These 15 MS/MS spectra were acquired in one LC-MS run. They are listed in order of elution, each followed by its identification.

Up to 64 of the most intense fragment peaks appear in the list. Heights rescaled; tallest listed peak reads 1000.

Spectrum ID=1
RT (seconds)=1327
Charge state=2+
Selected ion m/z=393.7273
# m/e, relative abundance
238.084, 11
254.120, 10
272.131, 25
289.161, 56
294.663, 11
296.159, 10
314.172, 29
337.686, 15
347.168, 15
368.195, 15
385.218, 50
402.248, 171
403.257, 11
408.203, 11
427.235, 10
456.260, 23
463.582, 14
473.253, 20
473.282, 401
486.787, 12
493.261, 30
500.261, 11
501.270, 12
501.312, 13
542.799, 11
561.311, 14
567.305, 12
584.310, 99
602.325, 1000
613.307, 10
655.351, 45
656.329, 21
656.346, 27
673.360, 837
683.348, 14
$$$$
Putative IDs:
1. LAEAINR - 99%
Monoisotopic mass: 785.4396 Da; Matched intensity: 90%; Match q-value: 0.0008
Fragment matches: 272.131: y2-NH3 | 289.161: y2 | 296.159: b3-H2O | 314.172: b3 | 385.218: precursor-NH3++ | 402.248: y3 | 456.260: y4-NH3 | 473.282: y4 | 584.310: y5-H2O | 602.325: y5 | 655.351: y6-H2O | 656.329: y6-NH3 | 673.360: y6

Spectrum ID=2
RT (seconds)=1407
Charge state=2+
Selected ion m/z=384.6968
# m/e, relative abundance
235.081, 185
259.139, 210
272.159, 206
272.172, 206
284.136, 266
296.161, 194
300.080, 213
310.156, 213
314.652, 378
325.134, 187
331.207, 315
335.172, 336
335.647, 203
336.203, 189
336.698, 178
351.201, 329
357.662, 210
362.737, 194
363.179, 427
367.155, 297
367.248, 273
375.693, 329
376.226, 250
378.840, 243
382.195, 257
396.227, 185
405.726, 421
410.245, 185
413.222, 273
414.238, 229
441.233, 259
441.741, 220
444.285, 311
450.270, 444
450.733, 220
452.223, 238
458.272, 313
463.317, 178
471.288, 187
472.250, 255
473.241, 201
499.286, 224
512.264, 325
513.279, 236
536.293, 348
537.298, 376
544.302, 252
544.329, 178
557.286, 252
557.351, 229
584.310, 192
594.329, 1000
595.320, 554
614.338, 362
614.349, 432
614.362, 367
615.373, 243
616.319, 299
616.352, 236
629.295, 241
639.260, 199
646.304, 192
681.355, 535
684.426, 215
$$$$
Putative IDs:
1. SSGSVFGK - 99%
Monoisotopic mass: 767.3814 Da; Matched intensity: 17%; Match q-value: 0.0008
Fragment matches: 351.201: y3 | 375.693: precursor-H2O++ | 450.270: y4 | 537.298: y5 | 594.329: y6 | 681.355: y7

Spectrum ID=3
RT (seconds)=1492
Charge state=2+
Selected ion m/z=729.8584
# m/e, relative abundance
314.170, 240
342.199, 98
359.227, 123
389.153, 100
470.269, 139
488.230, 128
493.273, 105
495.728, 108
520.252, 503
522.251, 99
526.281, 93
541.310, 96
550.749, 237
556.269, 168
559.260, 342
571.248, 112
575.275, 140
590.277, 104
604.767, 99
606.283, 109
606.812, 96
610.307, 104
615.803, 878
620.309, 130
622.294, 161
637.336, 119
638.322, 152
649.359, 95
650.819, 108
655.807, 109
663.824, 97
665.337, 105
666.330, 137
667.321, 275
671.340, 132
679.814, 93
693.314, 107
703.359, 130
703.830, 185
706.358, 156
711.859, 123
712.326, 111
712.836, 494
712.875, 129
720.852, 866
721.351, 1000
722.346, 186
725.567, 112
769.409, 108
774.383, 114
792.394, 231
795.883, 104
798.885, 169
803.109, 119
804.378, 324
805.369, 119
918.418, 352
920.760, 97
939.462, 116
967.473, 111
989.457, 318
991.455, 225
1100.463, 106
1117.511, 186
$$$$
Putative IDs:
1. EVIQANHFSNGSR - 99%
Monoisotopic mass: 1457.7011 Da; Matched intensity: 52%; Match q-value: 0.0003
Fragment matches: 342.199: b3 | 470.269: b4 | 520.252: y5 | 550.749: y10-NH3++ | 559.260: y10++ | 590.277: b11-H2O++ | 615.803: y11++ | 637.336: b6-H2O | 638.322: b6-NH3 | 665.337: y12++ | 667.321: y6 | 720.852: precursor-H2O++ | 721.351: precursor-NH3++ | 774.383: b7-H2O | 792.394: b7 | 804.378: y7 | 918.418: y8 | 939.462: b8 | 989.457: y9 | 1117.511: y10

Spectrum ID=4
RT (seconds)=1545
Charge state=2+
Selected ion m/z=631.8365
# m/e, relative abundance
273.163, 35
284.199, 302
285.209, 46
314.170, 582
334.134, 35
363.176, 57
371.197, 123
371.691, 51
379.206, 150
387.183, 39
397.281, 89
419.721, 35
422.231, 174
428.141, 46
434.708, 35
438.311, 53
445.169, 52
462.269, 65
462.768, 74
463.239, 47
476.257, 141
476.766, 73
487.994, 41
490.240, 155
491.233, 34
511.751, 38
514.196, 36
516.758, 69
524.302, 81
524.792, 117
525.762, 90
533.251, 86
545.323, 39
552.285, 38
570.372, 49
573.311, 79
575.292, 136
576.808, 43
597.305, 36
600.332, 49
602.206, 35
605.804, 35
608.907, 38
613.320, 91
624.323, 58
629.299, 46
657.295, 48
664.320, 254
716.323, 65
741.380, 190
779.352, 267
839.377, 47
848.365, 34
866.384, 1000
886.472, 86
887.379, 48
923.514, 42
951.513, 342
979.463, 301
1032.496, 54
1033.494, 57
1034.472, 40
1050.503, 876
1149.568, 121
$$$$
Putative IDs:
1. IVALSDNQSSTK - 99%
Monoisotopic mass: 1261.6514 Da; Matched intensity: 54%; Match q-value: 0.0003
Fragment matches: 284.199: b3 | 397.281: b4 | 422.231: y4 | 445.169: SDNQ internal | 490.240: y9++ | 516.758: y10-H2O++ | 525.762: y10++ | 533.251: y5-NH3 | 575.292: y11++ | 664.320: y6 | 779.352: y7 | 848.365: y8-H2O | 866.384: y8 | 979.463: y9 | 1032.496: y10-H2O | 1033.494: y10-NH3 | 1050.503: y10 | 1149.568: y11

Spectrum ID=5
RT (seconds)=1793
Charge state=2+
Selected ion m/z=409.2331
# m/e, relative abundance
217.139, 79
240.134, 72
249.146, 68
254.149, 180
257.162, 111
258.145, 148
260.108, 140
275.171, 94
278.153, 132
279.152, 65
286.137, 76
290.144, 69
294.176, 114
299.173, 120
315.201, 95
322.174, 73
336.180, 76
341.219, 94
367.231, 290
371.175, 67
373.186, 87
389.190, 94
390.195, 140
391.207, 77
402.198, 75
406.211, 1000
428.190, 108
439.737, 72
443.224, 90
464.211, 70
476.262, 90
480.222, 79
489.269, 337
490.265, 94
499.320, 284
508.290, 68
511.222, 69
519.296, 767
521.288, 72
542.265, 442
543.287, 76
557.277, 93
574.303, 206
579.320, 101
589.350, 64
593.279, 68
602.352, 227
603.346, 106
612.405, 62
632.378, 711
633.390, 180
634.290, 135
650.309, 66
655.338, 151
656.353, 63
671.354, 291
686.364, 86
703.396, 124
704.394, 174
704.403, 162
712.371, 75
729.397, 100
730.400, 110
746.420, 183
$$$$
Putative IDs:
1. ANLLMQK - 99%
Monoisotopic mass: 816.4528 Da; Matched intensity: 38%; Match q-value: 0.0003
Fragment matches: 257.162: y2-H2O | 258.145: y2-NH3 | 275.171: y2 | 299.173: b3 | 341.219: NLL internal | 389.190: y3-NH3 | 406.211: y3 | 519.296: y4 | 632.378: y5 | 671.354: b6 | 729.397: y6-NH3 | 746.420: y6

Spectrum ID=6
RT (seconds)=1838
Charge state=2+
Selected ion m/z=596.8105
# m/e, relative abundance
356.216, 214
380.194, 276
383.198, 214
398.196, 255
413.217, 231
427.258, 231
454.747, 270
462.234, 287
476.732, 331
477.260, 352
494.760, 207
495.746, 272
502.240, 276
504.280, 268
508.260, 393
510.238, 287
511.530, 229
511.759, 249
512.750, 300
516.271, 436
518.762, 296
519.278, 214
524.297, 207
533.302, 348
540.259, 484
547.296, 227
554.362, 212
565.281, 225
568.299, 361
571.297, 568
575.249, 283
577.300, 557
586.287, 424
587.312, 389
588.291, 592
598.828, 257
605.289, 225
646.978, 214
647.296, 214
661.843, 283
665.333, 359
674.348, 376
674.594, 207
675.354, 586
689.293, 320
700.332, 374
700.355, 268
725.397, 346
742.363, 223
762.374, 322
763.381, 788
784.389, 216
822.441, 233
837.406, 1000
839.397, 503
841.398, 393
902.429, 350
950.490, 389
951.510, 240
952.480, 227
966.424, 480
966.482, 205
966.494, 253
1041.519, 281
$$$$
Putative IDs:
1. EILYSAPTNGK - 99%
Monoisotopic mass: 1191.6136 Da; Matched intensity: 14%; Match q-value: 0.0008
Fragment matches: 356.216: b3 | 516.271: y5 | 519.278: b4 | 587.312: y6 | 674.348: y7 | 837.406: y8 | 950.490: y9

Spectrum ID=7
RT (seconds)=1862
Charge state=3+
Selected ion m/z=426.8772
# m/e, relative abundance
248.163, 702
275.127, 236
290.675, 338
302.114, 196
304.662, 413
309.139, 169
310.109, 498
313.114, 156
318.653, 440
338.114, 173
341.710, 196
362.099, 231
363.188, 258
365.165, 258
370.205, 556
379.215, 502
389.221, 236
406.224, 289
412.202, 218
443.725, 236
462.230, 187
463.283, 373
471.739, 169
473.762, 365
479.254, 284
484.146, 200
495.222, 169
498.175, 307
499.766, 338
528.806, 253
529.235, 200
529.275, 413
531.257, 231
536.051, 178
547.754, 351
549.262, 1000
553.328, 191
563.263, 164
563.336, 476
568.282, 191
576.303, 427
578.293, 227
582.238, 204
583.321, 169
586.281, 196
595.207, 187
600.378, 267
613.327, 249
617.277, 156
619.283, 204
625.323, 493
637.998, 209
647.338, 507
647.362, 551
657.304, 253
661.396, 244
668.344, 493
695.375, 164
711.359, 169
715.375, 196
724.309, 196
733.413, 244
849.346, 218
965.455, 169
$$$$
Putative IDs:
1. HHDGVALWDTK - 98%
Monoisotopic mass: 1277.6153 Da; Matched intensity: 16%; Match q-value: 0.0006
Fragment matches: 248.163: y2 | 275.127: b2 | 309.139: b6++ | 363.188: y3 | 531.257: y4-H2O | 549.262: y4 | 617.277: b6 | 715.375: y6-H2O

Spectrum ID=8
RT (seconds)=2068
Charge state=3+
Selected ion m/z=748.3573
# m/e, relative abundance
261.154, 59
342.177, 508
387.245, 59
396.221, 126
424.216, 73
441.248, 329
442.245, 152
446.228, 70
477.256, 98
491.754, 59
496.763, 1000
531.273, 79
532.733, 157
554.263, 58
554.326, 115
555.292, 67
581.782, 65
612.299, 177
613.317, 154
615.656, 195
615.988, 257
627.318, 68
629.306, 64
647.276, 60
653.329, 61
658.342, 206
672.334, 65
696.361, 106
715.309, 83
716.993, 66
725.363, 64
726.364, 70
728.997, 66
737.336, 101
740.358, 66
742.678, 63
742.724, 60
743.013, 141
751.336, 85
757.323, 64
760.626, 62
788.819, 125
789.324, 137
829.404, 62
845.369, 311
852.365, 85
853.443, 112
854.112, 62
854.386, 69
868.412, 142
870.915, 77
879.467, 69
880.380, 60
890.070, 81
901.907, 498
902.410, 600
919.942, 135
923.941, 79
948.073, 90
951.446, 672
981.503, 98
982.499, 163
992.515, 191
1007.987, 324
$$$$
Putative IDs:
1. NNIVLLM[Oxidation]GHGNPDENYNANK - 90%
Monoisotopic mass: 2242.0437 Da; Matched intensity: 46%; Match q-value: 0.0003
Fragment matches: 261.154: y2 | 342.177: b3 | 424.216: b4-NH3 | 441.248: b4 | 446.228: y4 | 532.733: y9++ | 554.326: b5 | 581.782: b11-NH3++ | 715.309: y13++ | 742.678: precursor-NH3+++ | 743.013: precursor-NH3+++ isotope | 788.819: y14++ | 789.324: y14++ isotope | 845.369: y15++ | 853.443: b8-H2O | 901.907: y16++ | 902.410: y16++ isotope | 951.446: y17++ | 1007.987: y18++

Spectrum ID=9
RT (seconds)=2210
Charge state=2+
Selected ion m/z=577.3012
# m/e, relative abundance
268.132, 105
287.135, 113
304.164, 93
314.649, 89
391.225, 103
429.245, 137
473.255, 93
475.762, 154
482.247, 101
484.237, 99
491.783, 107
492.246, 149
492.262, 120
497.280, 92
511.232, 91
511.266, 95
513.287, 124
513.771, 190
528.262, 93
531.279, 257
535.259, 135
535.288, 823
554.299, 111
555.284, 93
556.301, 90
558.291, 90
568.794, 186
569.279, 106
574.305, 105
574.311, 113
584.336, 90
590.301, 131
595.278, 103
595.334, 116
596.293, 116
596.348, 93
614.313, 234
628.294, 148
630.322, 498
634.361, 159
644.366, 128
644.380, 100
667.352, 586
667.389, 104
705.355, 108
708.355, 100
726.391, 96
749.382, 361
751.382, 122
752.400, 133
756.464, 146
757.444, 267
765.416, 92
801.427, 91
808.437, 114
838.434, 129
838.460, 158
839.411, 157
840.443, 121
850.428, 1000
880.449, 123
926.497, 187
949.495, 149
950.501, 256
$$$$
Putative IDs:
1. GFVTDVPQYK - 99%
Monoisotopic mass: 1152.5815 Da; Matched intensity: 26%; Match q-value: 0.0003
Fragment matches: 304.164: b3 | 535.288: y4 | 568.794: precursor-NH3++ | 634.361: y5 | 749.382: y6 | 850.428: y7 | 949.495: y8

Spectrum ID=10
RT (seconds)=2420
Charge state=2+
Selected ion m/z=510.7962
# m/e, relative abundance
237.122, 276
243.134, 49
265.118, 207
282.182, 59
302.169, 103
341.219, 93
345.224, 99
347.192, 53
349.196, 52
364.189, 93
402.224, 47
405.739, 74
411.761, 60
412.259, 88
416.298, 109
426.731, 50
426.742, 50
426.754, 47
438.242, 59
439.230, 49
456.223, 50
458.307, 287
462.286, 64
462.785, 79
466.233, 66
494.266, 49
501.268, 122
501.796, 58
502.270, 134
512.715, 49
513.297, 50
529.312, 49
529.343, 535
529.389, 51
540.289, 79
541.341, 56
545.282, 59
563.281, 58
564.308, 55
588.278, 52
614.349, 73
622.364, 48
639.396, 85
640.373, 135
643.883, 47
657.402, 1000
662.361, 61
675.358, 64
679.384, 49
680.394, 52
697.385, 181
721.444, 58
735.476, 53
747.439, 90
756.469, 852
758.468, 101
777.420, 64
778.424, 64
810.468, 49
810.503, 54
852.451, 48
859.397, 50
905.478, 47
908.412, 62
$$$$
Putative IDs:
1. TYVQALIGR - 99%
Monoisotopic mass: 1019.5764 Da; Matched intensity: 50%; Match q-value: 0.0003
Fragment matches: 237.122: a2 | 265.118: b2 | 345.224: y3 | 364.189: b3 | 458.307: y4 | 529.343: y5 | 563.281: b5 | 640.373: y6-NH3 | 657.402: y6 | 756.469: y7

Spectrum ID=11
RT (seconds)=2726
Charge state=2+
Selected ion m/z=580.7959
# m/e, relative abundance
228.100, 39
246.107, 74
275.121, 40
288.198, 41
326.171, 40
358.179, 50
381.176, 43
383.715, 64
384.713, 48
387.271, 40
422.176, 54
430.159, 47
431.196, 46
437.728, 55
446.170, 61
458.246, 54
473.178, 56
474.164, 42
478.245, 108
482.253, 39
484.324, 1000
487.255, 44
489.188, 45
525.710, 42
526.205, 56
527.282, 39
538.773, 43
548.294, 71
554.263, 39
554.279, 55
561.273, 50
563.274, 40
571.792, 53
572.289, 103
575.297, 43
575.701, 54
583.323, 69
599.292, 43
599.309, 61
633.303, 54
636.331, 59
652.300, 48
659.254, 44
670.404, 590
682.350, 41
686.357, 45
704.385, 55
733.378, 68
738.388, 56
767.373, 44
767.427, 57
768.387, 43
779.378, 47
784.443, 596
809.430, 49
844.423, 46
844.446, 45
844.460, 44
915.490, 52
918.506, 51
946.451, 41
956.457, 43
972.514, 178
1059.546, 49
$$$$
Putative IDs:
1. TSGMNWPVLR - 99%
Monoisotopic mass: 1159.5808 Da; Matched intensity: 59%; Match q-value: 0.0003
Fragment matches: 228.100: b3-H2O | 246.107: b3 | 288.198: y2 | 387.271: y3 | 458.246: y7++ | 473.178: b5-H2O | 474.164: b5-NH3 | 478.245: y8-NH3++ | 484.324: y4 | 489.188: GMNW internal | 571.792: precursor-H2O++ | 572.289: precursor-NH3++ | 659.254: b6-H2O | 670.404: y5 | 767.427: y6-NH3 | 784.443: y6 | 915.490: y7 | 972.514: y8 | 1059.546: y9

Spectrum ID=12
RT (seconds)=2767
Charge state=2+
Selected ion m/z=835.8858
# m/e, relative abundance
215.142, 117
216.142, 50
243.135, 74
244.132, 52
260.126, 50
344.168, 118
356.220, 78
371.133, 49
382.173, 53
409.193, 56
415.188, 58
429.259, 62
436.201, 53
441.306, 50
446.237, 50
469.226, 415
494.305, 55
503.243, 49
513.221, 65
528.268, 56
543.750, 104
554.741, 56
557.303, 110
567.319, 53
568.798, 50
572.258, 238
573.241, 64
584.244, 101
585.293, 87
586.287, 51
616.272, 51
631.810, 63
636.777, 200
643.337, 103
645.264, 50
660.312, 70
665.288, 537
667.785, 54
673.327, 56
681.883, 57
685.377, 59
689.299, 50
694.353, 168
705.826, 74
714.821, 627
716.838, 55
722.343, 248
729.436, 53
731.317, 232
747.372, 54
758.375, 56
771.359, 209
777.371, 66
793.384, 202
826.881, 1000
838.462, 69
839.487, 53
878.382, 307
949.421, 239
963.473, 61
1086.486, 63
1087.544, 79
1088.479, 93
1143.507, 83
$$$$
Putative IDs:
1. ELVGEGHAFFDYMR - 99%
Monoisotopic mass: 1669.7559 Da; Matched intensity: 68%; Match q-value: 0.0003
Fragment matches: 215.142: a2 | 243.135: b2 | 469.226: y3 | 503.243: HAFF internal | 528.268: b5 | 543.750: y8++ | 572.258: y9++ | 584.244: y4 | 585.293: b6 | 636.777: y10++ | 665.288: y11++ | 694.353: a7 | 705.826: y12-H2O++ | 714.821: y12++ | 722.343: b7 | 731.317: y5 | 771.359: y13++ | 793.384: b8 | 826.881: precursor-H2O++ | 878.382: y6 | 949.421: y7 | 1086.486: y8 | 1143.507: y9

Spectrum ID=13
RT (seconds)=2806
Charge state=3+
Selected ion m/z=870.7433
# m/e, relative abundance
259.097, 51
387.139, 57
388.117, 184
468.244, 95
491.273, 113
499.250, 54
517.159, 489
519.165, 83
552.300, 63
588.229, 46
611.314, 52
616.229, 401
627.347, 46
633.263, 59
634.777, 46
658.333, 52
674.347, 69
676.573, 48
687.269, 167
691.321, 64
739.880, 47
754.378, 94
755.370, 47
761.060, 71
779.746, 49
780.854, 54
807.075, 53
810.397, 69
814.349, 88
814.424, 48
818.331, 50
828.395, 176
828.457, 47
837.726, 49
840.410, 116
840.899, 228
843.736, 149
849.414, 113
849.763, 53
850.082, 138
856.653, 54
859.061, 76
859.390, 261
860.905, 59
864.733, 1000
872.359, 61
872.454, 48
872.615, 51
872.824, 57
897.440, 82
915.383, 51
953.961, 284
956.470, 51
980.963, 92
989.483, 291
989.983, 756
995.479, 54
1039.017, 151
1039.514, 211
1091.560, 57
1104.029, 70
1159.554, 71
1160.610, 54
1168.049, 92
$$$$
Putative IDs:
1. QM[Oxidation]EEVANISDYFADKVQSASYAK - 90%
Monoisotopic mass: 2609.1955 Da; Matched intensity: 50%; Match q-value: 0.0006
Fragment matches: 387.139: b3-H2O | 388.117: b3-NH3 | 468.244: y4 | 491.273: y9++ | 517.159: b4-NH3 | 616.229: b5-NH3 | 633.263: b5 | 687.269: b6-NH3 | 754.378: y7 | 818.331: b7 | 840.410: y15++ | 864.733: precursor-H2O+++ | 953.961: y17++ | 980.963: y18-NH3++ | 989.483: y18++ | 1039.017: y19++ | 1039.514: y19++ isotope | 1159.554: y21-NH3++ | 1168.049: y21++

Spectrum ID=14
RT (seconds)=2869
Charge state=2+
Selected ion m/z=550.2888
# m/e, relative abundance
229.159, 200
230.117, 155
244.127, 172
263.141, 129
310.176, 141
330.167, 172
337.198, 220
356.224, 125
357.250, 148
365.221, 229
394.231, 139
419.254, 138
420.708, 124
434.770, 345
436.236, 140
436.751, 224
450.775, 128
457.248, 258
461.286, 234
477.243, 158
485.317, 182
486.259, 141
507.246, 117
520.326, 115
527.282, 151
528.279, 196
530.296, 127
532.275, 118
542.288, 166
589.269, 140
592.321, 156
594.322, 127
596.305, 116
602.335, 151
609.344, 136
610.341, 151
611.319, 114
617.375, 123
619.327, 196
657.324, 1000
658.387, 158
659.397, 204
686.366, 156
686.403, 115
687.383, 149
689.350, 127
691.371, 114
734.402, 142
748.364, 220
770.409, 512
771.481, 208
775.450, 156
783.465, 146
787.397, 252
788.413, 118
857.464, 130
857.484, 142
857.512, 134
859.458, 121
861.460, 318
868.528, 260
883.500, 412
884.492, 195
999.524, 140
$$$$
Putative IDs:
1. TDLIEAFYK - 99%
Monoisotopic mass: 1098.5597 Da; Matched intensity: 23%; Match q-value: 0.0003
Fragment matches: 310.176: y2 | 330.167: b3 | 457.248: y3 | 528.279: y4 | 657.324: y5 | 770.409: y6 | 883.500: y7

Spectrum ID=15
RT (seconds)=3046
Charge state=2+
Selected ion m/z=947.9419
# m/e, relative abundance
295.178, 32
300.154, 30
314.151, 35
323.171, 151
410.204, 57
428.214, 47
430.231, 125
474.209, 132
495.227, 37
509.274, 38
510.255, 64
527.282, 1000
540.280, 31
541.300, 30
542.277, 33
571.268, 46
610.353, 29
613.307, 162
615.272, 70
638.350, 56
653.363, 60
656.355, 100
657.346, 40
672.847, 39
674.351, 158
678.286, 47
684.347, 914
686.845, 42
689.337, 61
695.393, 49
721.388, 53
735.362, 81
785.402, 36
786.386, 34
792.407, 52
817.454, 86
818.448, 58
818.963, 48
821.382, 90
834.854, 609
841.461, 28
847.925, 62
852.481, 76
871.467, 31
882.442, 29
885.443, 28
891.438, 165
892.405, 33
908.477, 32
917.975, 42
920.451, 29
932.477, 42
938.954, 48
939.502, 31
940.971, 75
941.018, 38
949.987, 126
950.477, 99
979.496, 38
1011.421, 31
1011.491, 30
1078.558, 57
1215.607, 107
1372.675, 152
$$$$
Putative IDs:
1. IIPSFYYGEFEAGDMR - 90%
Monoisotopic mass: 1893.8607 Da; Matched intensity: 12%; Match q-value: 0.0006
Fragment matches: 678.286: y6 | 721.388: b6 | 834.854: y14++ | 1011.421: y9

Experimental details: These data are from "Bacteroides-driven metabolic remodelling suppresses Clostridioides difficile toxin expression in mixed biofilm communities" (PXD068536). Organism of origin: Phocaeicola dorei CL02T00C15. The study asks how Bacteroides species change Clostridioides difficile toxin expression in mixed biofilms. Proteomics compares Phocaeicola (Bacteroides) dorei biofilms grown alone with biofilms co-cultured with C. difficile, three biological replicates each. Conditions of this sample: strain: CL02T00C15; medium: SAB+ broth. enzyme=trypsin. Note that the instrument was timsTOF Pro.